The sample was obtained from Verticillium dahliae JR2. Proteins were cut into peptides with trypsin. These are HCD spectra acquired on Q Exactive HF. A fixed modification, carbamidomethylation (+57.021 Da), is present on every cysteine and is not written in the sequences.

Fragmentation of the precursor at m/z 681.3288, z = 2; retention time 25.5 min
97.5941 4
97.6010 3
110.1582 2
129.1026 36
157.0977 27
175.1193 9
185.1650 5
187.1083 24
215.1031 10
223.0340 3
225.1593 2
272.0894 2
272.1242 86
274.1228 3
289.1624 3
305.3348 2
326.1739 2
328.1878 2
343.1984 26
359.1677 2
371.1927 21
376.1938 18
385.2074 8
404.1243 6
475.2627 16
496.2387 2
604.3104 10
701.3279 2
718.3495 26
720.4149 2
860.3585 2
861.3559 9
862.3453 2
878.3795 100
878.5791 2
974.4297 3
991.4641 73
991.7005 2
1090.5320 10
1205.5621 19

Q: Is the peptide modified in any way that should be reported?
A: No, none.

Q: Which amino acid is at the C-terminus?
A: R = arginine.

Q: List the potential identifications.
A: GVDVICNEVSNR
Confidence in the match: secure, 99%

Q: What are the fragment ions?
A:
175.1193	y(1)
289.1624	y(2)
376.1938	y(3)
475.2627	y(4)
604.3104	y(5)
718.3495	y(6)
878.3795	y(7)
991.4641	y(8)
496.2387	y(8)++
1090.5320	y(9)
1205.5621	y(10)
157.0977	b(2)
272.1242	b(3)
371.1927	b(4)
359.1677	y(3)-NH3
701.3279	y(6)-NH3
861.3559	y(7)-NH3
974.4297	y(8)-NH3
129.1026	a(2)
343.1984	a(4)
187.1083	internal-VS
215.1031	internal-VD
274.1228	internal-IC
328.1878	internal-DVI
404.1243	internal-CNE